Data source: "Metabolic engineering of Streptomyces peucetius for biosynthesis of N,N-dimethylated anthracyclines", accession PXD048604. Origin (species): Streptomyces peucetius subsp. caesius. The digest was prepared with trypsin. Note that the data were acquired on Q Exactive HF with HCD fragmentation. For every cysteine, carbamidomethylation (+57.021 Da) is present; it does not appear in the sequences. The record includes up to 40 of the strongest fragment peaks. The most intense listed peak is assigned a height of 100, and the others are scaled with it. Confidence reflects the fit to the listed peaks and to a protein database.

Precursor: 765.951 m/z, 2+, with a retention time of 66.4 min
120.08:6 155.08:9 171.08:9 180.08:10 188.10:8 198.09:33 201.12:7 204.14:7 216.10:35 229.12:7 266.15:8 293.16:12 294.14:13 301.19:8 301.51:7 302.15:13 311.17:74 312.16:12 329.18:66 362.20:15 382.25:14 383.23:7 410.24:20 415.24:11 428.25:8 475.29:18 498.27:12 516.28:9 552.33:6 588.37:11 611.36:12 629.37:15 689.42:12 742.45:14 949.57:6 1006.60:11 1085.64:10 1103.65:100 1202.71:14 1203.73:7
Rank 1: QSIVPGFLTLIGTGK
Confidence in the match: 99%
Modifications: none | Chemical formula: C71H119N17O20 | Bond coverage: 10 of 14 | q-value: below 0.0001 | Neutral mass: 1529.887 Da | Residues whose order the peaks leave open: Q1-S2, F7-L8, G12-T13, G14-K15
Peak annotations: 120.08 = F immonium, 155.08 = int PG, 188.10 = a_2, 198.09 = b_2-H2O, 201.12 = int SI, 204.14 = y_2, 216.10 = b_2, 301.19 = a_3, 302.15 = int PGF, 311.17 = b_3-H2O, 312.16 = b_3-NH3, 329.18 = b_3, 362.20 = y_4, 410.24 = b_4-H2O, 415.24 = int PGFL, 428.25 = b_4, 475.29 = y_5, 516.28 = int PGFLT, 552.33 = y_11^2+, 588.37 = y_6, 629.37 = int PGFLTL, 689.42 = y_7, 949.57 = y_9, 1006.60 = y_10, 1085.64 = y_11-H2O, 1103.65 = y_11, 1202.71 = y_12